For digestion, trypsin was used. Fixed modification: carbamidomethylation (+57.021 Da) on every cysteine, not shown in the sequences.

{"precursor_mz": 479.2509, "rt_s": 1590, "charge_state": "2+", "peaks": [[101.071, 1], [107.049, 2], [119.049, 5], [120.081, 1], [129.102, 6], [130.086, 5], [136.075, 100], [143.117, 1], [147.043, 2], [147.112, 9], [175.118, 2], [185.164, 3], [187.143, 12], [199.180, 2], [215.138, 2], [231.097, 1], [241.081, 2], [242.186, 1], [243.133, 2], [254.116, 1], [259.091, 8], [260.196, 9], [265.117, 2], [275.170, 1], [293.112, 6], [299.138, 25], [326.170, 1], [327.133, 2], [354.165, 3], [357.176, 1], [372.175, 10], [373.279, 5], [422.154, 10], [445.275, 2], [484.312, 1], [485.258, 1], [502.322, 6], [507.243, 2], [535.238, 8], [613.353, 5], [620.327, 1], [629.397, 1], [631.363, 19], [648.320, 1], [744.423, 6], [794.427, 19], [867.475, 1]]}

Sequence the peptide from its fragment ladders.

Neutral precursor mass: 956.487 Da, from m/z 479.2509 at charge 2+.

The y-ion series, read from the C-terminus, with a start of 19.018 (water plus a proton):
y1 147.112: +128.094 = K
y2 260.196: +113.084 = L/I
y3 373.279: +113.083 = L/I
y4 502.322: +129.043 = maybe E
y5 631.363: +129.041 = E
y6 794.427: +163.064 = Y
Final y -> MH+: 163.07 = Y

So far the sequence reads YYE[129.043 Da]LLK, with masses in place of the unread parts. L stands for leucine or isoleucine, which have the same mass.

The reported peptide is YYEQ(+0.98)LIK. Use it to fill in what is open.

Gap 129.043 -> Q(+0.98) (129.043)
Whole peptide: calculated 956.485 Da, measured 956.487.

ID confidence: 90%
Other possibilities: YYEELLK, probability 5%
Peaks accounted for under the best match:
mz,ion
136.075,imm. Y
299.138,a2
794.427,y6
631.363,y5
372.175,int(EQ(+0.98)L)
422.154,int(YEQ(+0.98))
147.112,y1
260.196,y2
259.091,int(EQ(+0.98))
535.238,int(YEQ(+0.98)L)
129.102,y1-H2O
502.322,y4
293.112,int(YE)
613.353,y5-H2O
130.086,y1-NH3
373.279,y3
354.165,int(EQ(+0.98)L-H2O)
327.133,b2
215.138,int(Q(+0.98)L-CO)
243.133,int(Q(+0.98)L)
265.117,int(YE-CO)
241.081,int(EQ(+0.98)-H2O)
484.312,y4-H2O
242.186,y2-H2O
485.258,int(EQ(+0.98)LI)
231.097,int(EQ(+0.98)-CO)